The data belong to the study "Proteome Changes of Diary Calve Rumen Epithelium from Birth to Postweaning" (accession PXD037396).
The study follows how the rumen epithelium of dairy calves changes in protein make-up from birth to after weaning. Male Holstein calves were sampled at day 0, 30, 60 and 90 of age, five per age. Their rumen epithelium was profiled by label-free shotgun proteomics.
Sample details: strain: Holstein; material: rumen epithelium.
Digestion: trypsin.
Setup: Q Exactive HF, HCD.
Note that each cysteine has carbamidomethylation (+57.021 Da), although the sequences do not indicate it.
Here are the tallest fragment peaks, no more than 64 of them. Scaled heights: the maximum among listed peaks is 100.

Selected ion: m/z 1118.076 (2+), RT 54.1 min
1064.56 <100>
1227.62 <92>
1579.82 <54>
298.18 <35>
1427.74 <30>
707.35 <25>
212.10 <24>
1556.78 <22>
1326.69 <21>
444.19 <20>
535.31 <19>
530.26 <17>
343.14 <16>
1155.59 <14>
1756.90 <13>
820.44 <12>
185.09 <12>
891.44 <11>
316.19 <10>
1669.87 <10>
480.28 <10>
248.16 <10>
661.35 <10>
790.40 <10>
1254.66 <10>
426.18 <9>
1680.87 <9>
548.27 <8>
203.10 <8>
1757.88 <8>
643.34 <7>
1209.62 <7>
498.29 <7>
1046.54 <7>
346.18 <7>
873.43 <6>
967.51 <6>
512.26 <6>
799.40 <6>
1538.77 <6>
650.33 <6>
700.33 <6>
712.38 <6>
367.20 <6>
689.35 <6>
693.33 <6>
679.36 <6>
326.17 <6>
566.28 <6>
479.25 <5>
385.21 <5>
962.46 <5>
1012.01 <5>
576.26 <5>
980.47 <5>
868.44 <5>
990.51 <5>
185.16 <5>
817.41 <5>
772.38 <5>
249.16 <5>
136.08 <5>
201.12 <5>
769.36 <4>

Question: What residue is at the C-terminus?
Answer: K, lysine.

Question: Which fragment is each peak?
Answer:
136.08 → imm. Y
185.09 → b2-18
201.12 → internal SL
203.10 → b2
248.16 → y2
298.18 → b3-18
316.19 → b3
479.25 → b4
530.26 → internal PFLGD
535.31 → y5
548.27 → b5-18
566.28 → b5
650.33 → y6
661.35 → b6-18
679.36 → b6
689.35 → y7-18
707.35 → y7
790.40 → b7-18
820.44 → y8
891.44 → b8-18
967.51 → y9
990.51 → b9-18
1046.54 → y10-18
1064.56 → y10
1209.62 → y11-18
1227.62 → y11
1326.69 → y12
1427.74 → y13
1538.77 → y14-18
1556.78 → y14
1669.87 → y15
1756.90 → y16

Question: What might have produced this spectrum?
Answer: TTLYSLETVYPFLGDSTVTK (confidence 99%)

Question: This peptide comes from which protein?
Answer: LY6/PLAUR domain containing 2 (LYPD2, E1B8I3), residues 52 to 71.

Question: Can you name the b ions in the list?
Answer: b2, b3, b4, b5 and b6.